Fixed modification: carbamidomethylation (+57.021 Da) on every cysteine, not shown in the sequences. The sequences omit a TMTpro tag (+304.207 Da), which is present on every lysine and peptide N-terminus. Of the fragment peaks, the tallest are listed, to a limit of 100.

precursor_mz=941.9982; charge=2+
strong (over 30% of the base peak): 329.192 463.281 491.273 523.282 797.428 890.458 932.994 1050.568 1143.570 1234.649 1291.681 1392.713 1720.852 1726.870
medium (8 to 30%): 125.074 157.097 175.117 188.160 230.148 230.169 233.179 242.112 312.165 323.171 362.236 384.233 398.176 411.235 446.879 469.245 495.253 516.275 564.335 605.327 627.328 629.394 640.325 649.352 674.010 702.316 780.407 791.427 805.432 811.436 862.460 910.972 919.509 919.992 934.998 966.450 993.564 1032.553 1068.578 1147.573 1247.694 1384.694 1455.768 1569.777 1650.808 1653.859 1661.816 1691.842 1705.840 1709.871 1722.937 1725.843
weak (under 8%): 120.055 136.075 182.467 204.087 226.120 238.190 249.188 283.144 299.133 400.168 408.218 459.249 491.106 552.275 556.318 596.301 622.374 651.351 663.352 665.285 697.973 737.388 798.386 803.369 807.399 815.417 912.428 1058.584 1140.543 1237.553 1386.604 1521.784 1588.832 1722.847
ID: GETGPSGPVGP[Oxidation]AGAVGPR
Estimated probability: 0.70
Neutral mass: 1881.982 Da
Labelled peaks: 157.097: int. VG; 175.117: y(1)+; 242.112: int. GPS; 299.133: int. GPSG; 312.165: y(3)-NH3+; 329.192: y(3)+; 362.236: b(1)+; 411.235: y(4)-NH3+; 463.281: a(2)+; 491.273: b(2)+; 495.253: int. PSGPVG; 556.318: y(6)+; 564.335: a(3)+; 649.352: b(4)+; 780.407: y(9)-NH3+; 797.428: y(9)+; 815.417: b(6)-H2O+; 862.460: a(7)+; 890.458: b(7)+; 932.994: precursor-H2O++; 993.564: y(11)+; 1050.568: y(12)+; 1068.578: b(9)-H2O+; 1234.649: y(14)+; 1291.681: y(15)+; 1384.694: b(13)+; 1392.713: y(16)+; 1455.768: b(14)+; 1521.784: y(17)+

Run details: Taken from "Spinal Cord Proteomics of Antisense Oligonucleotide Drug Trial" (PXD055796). Species sampled: Homo sapiens. Experimental condition: run type: fraction series; material: spinal cord tissue; extract: high-pH reversed-phase peptide fraction; fraction: 54. Proteins were cut into peptides with trypsin. These are HCD spectra acquired on Orbitrap Astral.